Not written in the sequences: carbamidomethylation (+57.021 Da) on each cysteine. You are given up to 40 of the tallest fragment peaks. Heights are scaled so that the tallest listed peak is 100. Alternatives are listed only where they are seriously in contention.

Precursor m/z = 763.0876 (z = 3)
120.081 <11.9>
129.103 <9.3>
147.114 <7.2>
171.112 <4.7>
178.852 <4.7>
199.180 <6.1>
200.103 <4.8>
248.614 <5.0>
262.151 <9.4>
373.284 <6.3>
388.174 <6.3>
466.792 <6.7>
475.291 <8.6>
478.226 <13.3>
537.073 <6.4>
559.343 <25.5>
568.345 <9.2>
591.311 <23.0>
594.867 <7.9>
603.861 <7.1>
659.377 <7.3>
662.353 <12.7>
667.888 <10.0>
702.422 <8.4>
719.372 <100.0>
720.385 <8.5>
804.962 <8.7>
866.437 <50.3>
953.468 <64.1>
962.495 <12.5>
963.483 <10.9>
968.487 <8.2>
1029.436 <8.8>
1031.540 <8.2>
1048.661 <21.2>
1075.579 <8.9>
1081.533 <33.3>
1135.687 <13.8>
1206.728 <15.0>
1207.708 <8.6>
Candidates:
1. TPLLRPLASVSAQSFGALSESR (0.99)
Chemical formula: C100H167N29O32 | Theoretical neutral mass: 2286.2332 Da | Precursor mass error: +3.4 ppm | Intensity explained: 75% | Source protein: E3 ubiquitin-protein ligase RNF13 (RNF13, O43567) | Taxon: Homo sapiens | Neutral mass: 2286.241 Da | Order not shown by the fragments: T1-S9, S19-E20, S21-R22
Annotation:
- immonium F, 120.081
- a2, 171.112
- internal AQ, 200.103
- y2, 262.151
- b9++, 475.291
- y4, 478.226
- b11-H2O++, 559.343
- b11++, 568.345
- y5, 591.311
- b12-H2O++, 594.867
- b12++, 603.861
- b13-NH3++, 659.377
- y6, 662.353
- b13++, 667.888
- y7, 719.372
- y8, 866.437
- y9, 953.468
- b10, 1048.661
- y10, 1081.533
- b11, 1135.687
- b12, 1206.728

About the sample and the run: organism=Homo sapiens. Fragmentation was done with HCD.